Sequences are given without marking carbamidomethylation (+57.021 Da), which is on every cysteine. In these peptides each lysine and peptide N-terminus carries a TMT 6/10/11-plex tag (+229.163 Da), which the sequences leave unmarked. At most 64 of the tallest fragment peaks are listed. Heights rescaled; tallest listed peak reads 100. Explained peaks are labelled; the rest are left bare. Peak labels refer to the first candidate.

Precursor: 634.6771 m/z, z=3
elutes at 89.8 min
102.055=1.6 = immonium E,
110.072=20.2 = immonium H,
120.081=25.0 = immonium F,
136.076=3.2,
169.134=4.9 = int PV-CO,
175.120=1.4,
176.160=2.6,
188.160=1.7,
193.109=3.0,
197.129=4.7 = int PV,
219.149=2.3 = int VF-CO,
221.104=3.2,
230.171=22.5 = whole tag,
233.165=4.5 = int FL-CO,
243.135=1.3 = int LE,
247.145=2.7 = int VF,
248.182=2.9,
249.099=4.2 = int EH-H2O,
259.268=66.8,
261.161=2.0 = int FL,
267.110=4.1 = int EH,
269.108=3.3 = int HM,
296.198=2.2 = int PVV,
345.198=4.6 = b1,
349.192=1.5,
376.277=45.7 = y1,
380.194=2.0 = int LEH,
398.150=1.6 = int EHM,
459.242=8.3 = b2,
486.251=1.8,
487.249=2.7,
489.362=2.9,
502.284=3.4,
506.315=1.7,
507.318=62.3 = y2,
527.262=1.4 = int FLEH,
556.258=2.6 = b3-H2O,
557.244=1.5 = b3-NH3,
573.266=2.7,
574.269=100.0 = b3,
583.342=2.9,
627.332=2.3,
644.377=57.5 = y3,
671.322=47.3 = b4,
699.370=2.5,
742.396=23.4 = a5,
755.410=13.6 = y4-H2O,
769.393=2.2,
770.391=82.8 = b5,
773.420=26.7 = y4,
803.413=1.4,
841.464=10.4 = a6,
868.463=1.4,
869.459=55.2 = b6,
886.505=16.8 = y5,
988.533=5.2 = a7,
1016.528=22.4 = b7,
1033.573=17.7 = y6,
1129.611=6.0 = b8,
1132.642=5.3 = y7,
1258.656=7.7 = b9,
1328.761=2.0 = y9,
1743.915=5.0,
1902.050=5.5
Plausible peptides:
#1 DNDPVVFLEHMK 0.99
Modifications: only the fixed ones; Molecular formula: C80[13C]8H138N18[15N]2O24S; Calculated mass: 1901.0123 Da; Precursor mass error: -1.5 ppm; Share of listed intensity explained: 86%; Bond coverage: 11 of 11; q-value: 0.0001; From protein: Pyruvate dehydrogenase E1 component subunit beta (pdhB, P21882); Residues: 164-175

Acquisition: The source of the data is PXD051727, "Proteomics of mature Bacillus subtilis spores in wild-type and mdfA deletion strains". The sample originates from Bacillus subtilis PY79. Sample details: strain: PY79; material: mature spores; extract: high pH reversed-phase peptide fraction; fraction: 3. For digestion, trypsin was used. Acquired on Orbitrap Fusion.